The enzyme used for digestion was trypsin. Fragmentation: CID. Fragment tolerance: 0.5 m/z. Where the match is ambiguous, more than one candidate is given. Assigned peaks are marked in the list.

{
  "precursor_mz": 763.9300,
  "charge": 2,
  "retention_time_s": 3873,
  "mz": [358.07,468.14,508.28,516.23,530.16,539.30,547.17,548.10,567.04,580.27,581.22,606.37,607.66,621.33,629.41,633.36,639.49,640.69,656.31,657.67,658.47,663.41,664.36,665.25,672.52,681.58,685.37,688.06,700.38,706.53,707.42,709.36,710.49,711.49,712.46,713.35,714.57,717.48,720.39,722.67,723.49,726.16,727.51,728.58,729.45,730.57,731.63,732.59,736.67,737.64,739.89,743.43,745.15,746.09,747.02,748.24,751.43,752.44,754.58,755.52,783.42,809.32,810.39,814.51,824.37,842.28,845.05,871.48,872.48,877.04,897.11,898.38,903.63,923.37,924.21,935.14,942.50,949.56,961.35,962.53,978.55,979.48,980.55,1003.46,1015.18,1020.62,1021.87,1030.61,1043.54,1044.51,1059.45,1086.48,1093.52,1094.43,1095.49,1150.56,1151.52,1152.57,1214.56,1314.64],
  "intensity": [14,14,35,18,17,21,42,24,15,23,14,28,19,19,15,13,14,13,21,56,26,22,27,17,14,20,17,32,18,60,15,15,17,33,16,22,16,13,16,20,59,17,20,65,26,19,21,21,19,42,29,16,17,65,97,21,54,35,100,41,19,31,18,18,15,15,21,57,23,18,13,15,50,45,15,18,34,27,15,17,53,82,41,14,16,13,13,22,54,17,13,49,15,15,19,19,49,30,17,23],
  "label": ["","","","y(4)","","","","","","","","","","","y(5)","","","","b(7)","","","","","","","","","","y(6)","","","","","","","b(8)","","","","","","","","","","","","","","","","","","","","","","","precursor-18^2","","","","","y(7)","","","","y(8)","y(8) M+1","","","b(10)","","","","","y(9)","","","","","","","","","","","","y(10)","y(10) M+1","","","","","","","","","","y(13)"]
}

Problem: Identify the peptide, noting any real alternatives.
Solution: VIGDVTAGNALEVLR (prob. 0.99)

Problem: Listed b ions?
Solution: b7, b8 and b10.

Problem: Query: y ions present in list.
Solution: y4, y5, y6, y7, y8, y9, y10 and y13.

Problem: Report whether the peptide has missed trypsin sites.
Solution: No.